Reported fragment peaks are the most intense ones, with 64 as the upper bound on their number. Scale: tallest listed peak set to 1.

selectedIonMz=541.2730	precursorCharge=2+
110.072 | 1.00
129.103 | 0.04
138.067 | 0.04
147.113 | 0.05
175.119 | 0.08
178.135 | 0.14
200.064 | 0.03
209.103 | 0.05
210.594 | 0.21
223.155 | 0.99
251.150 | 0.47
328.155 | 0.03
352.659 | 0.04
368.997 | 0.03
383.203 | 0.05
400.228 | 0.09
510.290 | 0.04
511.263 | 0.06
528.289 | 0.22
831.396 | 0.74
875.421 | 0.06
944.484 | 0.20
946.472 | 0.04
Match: HISTDQPAGR (confident, 99%)
Modified residues: none
Elemental formula: C44H72N16O16
Precursor error: +0.2 ppm
Matched intensity: 83%
Backbone bonds with an ion: 5 of 9
Protein's organism: Bacillus subtilis
Order not fixed by the main ion series: S3-D5, P7-G9
Ions assigned:
110.072,immonium H
223.155,a2
831.396,y8
251.150,b2
528.289,y5
944.484,y9
400.228,y4
175.119,y1
511.263,y5-NH3
383.203,y4-NH3

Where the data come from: Organism of origin: Bacillus subtilis subsp. subtilis str. 168. The sample: strain: 168. Cleaved with trypsin. Note that the instrument was Q Exactive.